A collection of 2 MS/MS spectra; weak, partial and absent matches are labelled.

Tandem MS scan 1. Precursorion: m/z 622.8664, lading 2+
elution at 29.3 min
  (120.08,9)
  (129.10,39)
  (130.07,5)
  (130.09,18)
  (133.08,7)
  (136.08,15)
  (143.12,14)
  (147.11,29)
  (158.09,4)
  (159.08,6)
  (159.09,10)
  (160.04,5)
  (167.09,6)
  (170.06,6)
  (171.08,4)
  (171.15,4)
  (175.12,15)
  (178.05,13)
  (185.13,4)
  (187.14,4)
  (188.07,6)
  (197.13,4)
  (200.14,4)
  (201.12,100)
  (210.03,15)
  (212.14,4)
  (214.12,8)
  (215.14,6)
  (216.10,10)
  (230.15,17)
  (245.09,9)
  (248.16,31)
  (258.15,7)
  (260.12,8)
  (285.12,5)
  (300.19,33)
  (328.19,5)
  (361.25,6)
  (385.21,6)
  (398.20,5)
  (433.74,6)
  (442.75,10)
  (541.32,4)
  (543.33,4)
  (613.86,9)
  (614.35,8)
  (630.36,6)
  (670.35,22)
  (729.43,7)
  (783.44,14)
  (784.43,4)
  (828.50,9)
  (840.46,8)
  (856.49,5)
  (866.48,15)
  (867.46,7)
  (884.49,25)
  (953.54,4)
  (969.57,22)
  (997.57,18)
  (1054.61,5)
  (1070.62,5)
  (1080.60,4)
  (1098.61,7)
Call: RVLD[Carbamidomethyl]ELTLTK (weak, 50%); alternatively [Carbamidomethyl]-RVLDELTLTK (very weak, 10%); alternatively RVLDE[Carbamidomethyl]LTLTK (very weak, 5%)
The fragments leave the site open.
Fragment annotation (first sequence):
ion	m/z
y1-H2O	129.10
y2	248.16
y1	147.11
b7	884.49
a8	969.57
b5	670.35
y1-NH3	130.09
b8	997.57
y2-H2O	230.15
b7-H2O	866.48
b6	783.44
b7++	442.75
parent-H2O++	613.86
parent-NH3++	614.35
b9	1098.61
b7-NH3	867.46
int VLD[Carbamidomethyl]	385.21
y3	361.25
b7-H2O++	433.74
y9-H2O	1070.62
a7	856.49
b9-H2O	1080.60
b4	541.32

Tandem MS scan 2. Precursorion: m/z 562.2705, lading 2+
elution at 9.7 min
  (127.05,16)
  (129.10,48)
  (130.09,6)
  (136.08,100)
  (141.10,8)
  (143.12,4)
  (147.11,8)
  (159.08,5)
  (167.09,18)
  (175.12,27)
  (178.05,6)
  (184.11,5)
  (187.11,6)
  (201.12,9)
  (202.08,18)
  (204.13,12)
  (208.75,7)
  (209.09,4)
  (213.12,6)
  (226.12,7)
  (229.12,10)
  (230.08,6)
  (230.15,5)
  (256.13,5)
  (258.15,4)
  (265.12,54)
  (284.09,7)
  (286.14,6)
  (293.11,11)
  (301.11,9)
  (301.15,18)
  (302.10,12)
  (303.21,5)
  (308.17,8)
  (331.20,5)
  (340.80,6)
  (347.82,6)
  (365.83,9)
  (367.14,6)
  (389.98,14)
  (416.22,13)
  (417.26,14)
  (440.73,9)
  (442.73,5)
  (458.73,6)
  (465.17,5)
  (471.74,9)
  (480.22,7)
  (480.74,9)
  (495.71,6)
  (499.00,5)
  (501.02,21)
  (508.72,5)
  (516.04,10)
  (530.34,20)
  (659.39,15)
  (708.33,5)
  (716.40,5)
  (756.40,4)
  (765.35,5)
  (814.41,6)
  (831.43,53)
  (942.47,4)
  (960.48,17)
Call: YED[Carbamidomethyl]EINKR (moderate, 70%)
Fragment annotation:
ion	m/z
immonium Y	136.08
a2	265.12
y6	831.43
y1	175.12
y4	530.34
y7	960.48
y5	659.39
y3	417.26
y6++	416.22
int ED[Carbamidomethyl]	302.10
b2	293.11
y7++	480.74
y7-H2O++	471.74
int ED[Carbamidomethyl]-H2O	284.09
y6-NH3	814.41
y2	303.21
b3	465.17
y7-H2O	942.47

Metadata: The sample analysed here came from Megalocytivirus sp. Genome sequencing and label-free proteomics of a megalocytivirus strain isolated from large yellow croaker, aimed at cataloguing the viral proteins. One run analyses the supernatant of virus-infected MFF-1 cells and one analyses sucrose-gradient purified virions. Lysis in urea/SDS buffer, reduction with DTT, alkylation with iodoacetamide, acetone precipitation, trypsin digestion, C18 desalting; nanoLC C18 with Q Exactive HF, data-dependent acquisition, m/z 350-1500. Recorded for this sample: strain: FD201807; material: purified virions; genome: OQ475017. The digest was prepared with trypsin. Spectra were recorded on Q Exactive HF using HCD fragmentation.